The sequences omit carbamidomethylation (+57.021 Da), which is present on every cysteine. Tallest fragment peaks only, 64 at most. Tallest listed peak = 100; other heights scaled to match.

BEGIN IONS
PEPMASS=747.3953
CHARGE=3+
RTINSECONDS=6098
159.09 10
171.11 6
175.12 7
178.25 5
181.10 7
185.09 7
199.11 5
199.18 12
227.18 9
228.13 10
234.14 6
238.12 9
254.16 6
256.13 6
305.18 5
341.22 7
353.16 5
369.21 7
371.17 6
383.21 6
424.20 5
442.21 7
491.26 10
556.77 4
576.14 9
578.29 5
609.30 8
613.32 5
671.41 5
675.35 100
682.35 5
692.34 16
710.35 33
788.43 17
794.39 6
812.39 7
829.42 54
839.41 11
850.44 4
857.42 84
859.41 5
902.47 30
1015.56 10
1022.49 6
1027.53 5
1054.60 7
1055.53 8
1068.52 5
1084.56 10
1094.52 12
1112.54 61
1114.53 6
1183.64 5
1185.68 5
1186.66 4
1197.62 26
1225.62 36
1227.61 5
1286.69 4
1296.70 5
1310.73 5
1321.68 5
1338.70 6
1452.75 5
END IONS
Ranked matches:
1) RPEPETFPTGLLNLPSWASK 99%
Chemical formula: C103H158N26O30 | Precursor error: +0.2 ppm | Intensity explained: 85% | Bond coverage: 15 of 19 | Precursor neutral mass: 2239.164 Da
Labelled peaks: 675.35 y6, 857.42 b7, 1112.54 b10, 829.42 a7, 1225.62 b11, 710.35 b6, 902.47 y8, 1197.62 a11, 788.43 y7, 692.34 b6-H2O, 1094.52 b10-H2O, 199.18 internal LL-CO, 839.41 b7-H2O, 1015.56 y9, 228.13 internal LN, 491.26 y4, 159.09 immonium W, 227.18 internal LL, 238.12 internal PTG-H2O, 609.30 b5, 1055.53 b9, 341.22 internal LLN, 442.21 internal PSWA, 185.09 internal PS, 369.21 internal PTGL, 181.10 internal PT-H2O, 171.11 internal GL, 256.13 internal PTG, 234.14 y2, 371.17 internal PSW, 1338.70 b12, 383.21 b3, 254.16 b2, 1452.75 b13, 1185.68 y11, 199.11 internal PT, 305.18 y3, 682.35 a6, 578.29 y5, 353.16 internal PSW-H2O, 613.32 b11 2+, 1321.68 b12-NH3, 556.77 b10 2+

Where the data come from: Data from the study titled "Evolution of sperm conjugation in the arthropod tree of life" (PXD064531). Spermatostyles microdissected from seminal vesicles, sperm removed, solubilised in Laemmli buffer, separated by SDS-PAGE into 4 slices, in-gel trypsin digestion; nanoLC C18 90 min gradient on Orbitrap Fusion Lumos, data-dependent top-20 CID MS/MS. The sample: organism: Cuerna striata; material: spermatostyles (pooled from several males); extract: SDS-PAGE gel slice, in-gel tryptic digest; fraction: gel slice 2. The protease used was trypsin. Instrument: Orbitrap Fusion Lumos.